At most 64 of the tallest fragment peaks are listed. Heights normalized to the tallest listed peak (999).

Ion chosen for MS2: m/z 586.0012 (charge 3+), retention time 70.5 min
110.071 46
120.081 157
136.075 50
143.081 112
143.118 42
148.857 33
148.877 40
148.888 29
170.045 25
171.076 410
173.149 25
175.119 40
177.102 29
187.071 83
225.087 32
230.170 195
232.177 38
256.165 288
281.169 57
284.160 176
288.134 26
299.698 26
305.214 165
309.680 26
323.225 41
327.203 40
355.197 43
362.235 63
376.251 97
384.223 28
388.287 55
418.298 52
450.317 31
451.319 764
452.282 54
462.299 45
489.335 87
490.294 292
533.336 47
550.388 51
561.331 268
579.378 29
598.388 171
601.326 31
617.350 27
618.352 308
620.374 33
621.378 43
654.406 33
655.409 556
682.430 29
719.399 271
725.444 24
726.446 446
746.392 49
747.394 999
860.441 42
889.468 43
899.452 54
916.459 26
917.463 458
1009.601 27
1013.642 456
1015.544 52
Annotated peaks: 451.319 y1+; 598.388 y2+; 299.698 y2++; 655.409 y3+; 726.446 y4+; 1009.601 y7+; 362.235 b1+; 490.294 b2+; 561.331 b3+; 618.352 b4+; 747.394 b5+; 860.441 b6+; 917.463 b7+; 601.326 b4-NH3+; 899.452 b7-H2O+; 462.299 a2+; 533.336 a3+; 719.399 a5+; 889.468 a7+; 143.081 int(P(ox)G-CO); 171.076 int(P(ox)G); 187.071 int(GE); 284.160 int(P(ox)GI); 355.197 int(P(ox)GIA); 120.081 imm F; 305.214 whole tag
Best candidate: (tmtpro)-GQAGEP(ox)GIAGFK(tmtpro) (90%)
Formula: C66[13C]14H128N16[15N]4O23 | Monoisotopic mass: 1754.9812 Da | Precursor error: +0.3 ppm | Cleavages seen: 11 of 11 | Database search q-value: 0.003 | Source protein: Collagen alpha-1(II) chain (Col2a1, P28481) | Position in protein: 453-464 | Taxon: Mus musculus | Stretches of unproven order: none

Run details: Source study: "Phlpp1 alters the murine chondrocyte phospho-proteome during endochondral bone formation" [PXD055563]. The analysed material came from Mus musculus. Sample conditions: material: chondrocytes; extract: total protein (unenriched); fraction: 06. Protease: trypsin. Instrument of acquisition: Orbitrap Fusion Lumos.